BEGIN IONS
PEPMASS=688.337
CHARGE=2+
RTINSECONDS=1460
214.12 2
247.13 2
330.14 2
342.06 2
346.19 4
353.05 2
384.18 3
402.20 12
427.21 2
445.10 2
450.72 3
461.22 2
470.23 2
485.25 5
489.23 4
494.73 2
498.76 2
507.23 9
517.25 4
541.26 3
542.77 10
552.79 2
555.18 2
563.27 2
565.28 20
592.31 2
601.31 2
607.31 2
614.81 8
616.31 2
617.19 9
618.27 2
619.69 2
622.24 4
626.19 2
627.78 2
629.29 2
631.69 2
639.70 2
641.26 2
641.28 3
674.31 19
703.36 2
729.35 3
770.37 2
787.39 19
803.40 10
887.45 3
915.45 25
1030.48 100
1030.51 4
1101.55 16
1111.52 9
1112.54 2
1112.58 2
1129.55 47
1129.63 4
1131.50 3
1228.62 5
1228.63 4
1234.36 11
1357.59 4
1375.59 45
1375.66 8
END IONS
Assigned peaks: 247.13 [y2 +VE] | 461.22 [y4 +DV] | 887.45 [y8] | 402.20 [b4] | 489.23 [b5 +S] | 674.31 [b7 +GQ] | 787.39 [b8 +L] | 915.45 [b9 +Q] | 1030.48 [b10 +D] | 1129.55 [b11 +V] | 565.28 [b11++] | 1228.62 [b12 +V] | 614.81 [b12++] | 770.37 [b8-NH3] | 507.23 [b10-NH3++]
Top hit: KGDTSGQLQDVVE
Confidence in the match: 99%
Modified residues: none
Formula: C56H94N16O24
Calculated mass: 1374.6627 Da
Cleavages seen: 8 of 12
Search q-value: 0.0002
From protein: Phosphoribosyl-AMP cyclohydrolase (hisI, B8GZS0)
Species: Caulobacter vibrioides
Measured neutral mass: 1374.659 Da
Order taken from the database: K1-T4, G6-Q7

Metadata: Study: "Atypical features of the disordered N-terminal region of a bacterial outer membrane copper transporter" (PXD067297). Source species: Caulobacter vibrioides NA1000. Caulobacter vibrioides strains with mutated or truncated PcoB (outer membrane copper transporter) and PcoA were compared by proteomics of periplasmic/outer membrane fractions. The study asks how the PcoB N-terminal domain affects PcoA and PcoB abundance and stability. Recorded for this sample: strain: NA1000; medium: PYE. Enzyme: trypsin. Data acquired on timsTOF Pro.